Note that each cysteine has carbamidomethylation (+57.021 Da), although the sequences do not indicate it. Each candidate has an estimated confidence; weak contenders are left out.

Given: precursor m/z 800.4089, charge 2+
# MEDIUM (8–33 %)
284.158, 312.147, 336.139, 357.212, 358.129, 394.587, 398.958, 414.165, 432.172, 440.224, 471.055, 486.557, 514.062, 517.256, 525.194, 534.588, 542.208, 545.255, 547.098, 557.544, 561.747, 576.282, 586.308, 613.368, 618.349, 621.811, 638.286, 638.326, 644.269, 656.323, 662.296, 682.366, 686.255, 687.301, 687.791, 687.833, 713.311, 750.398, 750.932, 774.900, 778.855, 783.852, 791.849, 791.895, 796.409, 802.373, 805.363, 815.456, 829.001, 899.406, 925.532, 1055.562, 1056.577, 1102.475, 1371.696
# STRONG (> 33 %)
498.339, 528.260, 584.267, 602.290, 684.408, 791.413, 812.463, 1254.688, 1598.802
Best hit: TQSDLGWQADPLLR
Probability correct: 99%
Mods: none | Elemental formula: C70H110N20O23 | Calculated monoisotopic mass: 1598.8053 Da | Precursor mass error: -1.3 ppm | Intensity explained: 33% | Cleavages seen: 6 of 13 | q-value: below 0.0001 | Source protein: PolyA polymerase family protein (BruAb1_1542, Q57BW5) | Protein positions: 256-269 | Protein's organism: Brucella abortus | Neutral mass: 1598.803 Da
Fragment matches: 414.165 b4-H2O, 432.172 b4, 498.339 y4, 545.255 b5, 584.267 b6-H2O, 613.368 y5, 684.408 y6, 791.413 p-H2O++, 791.895 p-NH3++, 812.463 y7, 1055.562 y9, 1102.475 b10

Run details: Origin (species): Brucella abortus. The sample: material: cell lysate; extract: Strep-tag affinity pull-down of MpcA (MagStrep XT beads). Proteins were subjected to digestion with trypsin. MS instrument: timsTOF Pro.